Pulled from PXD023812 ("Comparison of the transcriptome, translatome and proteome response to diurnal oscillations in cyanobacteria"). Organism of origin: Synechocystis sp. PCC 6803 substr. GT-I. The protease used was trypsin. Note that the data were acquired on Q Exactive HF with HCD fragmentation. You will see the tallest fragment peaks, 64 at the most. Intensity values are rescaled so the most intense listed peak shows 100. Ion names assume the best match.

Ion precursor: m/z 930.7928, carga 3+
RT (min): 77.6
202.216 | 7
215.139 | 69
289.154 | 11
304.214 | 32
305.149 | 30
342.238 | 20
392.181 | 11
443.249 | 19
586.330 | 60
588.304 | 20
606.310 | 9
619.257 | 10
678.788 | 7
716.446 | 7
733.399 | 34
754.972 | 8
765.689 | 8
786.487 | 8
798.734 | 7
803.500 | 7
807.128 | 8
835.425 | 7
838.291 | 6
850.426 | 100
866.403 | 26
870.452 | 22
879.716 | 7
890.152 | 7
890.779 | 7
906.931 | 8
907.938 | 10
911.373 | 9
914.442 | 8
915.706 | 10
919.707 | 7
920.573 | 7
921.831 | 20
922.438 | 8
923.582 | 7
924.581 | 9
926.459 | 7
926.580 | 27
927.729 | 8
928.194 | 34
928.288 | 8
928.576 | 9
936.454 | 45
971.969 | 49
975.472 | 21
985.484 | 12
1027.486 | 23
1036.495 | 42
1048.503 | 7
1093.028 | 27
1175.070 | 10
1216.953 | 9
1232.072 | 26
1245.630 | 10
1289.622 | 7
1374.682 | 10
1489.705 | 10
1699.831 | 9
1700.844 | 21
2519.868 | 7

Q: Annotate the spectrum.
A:
m/z 586.33: y5
m/z 733.40: y6
m/z 870.45: y7
m/z 985.48: y8
m/z 1245.63: y10
m/z 1374.68: y11
m/z 1489.71: y12
m/z 1699.83: y14
m/z 850.43: y14^2+
m/z 907.94: y15^2+
m/z 936.45: y16^2+
m/z 971.97: y17^2+
m/z 1036.50: y18^2+
m/z 1093.03: y19^2+
m/z 1232.07: y21^2+
m/z 215.14: b2
m/z 443.25: b4
m/z 606.31: b5
m/z 1027.49: y18-H2O^2+
m/z 588.30: b5-H2O
m/z 392.18: internal LDY

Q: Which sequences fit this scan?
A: TLLDYLEAGDPLDEFLDHFPSVQR
Posterior probability: 0.99